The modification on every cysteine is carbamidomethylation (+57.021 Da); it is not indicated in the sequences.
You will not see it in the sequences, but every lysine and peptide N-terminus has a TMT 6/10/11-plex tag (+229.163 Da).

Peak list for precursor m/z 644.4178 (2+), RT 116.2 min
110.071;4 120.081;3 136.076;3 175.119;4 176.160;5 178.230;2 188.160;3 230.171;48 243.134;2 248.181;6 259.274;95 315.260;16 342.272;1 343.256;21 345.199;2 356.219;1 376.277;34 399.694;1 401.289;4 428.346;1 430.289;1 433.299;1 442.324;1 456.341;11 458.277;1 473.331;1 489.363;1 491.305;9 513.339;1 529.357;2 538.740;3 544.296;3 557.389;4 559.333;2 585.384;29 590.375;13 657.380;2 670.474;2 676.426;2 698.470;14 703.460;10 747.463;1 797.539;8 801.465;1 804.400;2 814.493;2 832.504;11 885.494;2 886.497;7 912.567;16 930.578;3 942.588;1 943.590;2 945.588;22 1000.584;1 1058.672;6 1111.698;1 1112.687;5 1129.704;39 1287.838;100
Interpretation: ILEIVDK, probability 99%
Mods: only the fixed ones; Elemental formula: C54[13C]8H108N10[15N]2O16; Cleavages seen: 6 of 6; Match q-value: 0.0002; Protein: Cell division protein FtsZ (ftsZ, P17865); Precursor neutral mass: 1286.821 Da
Marked peaks:
230.171 intact tag
315.260 a1
343.256 b1
356.219 int(LEI)
376.277 y1
428.346 a2
456.341 b2
491.305 y2
557.389 a3
585.384 b3
590.375 y3
670.474 a4
698.470 b4
703.460 y4
797.539 b5
814.493 y5-H2O
832.504 y5
912.567 b6
945.588 y6
1287.838 prec

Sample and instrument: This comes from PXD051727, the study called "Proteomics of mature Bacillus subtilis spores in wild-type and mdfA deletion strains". The sample originates from Bacillus subtilis PY79. Recorded for this sample: strain: PY79; material: mature spores; extract: high pH reversed-phase peptide fraction; fraction: 4. Digest: trypsin. Instrument for these spectra: Orbitrap Fusion.